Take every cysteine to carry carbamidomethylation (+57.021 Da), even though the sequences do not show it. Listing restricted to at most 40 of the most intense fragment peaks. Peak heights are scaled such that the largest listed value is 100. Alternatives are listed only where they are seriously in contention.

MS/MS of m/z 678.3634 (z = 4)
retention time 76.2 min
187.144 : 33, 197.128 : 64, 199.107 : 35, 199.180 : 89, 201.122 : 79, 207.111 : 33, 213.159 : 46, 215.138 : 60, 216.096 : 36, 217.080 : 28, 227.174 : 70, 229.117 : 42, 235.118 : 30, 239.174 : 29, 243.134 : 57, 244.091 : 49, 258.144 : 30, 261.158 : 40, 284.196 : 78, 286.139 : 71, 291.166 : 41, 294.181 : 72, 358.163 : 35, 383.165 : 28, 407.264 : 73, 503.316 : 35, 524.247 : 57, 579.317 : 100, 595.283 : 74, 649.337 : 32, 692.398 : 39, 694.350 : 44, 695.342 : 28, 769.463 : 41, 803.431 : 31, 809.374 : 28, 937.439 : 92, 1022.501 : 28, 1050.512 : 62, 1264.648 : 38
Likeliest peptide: GDTHLAVDQLILGILEDSQIGDLFK
Certainty: 0.99
Mods: none; Elemental formula: C121H196N30O40; Calculated mass: 2709.4225 Da; Cleavages seen: 12 of 24; Residues the ladder does not order: G1-L5, I11-I14, L15-E16, D17-Q19, G21-D22, F24-K25
Annotation:
ion	m/z
int LAV	284.196
int AVD	286.139
y2	294.181
int LED	358.163
y3	407.264
b5	524.247
y5	579.317
b6	595.283
y6	692.398
b7	694.350
y7-17	803.431
b8	809.374
b9	937.439
y9	1022.501
b10	1050.512
y11	1264.648

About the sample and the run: The protease used was trypsin. Fragmentation by HCD.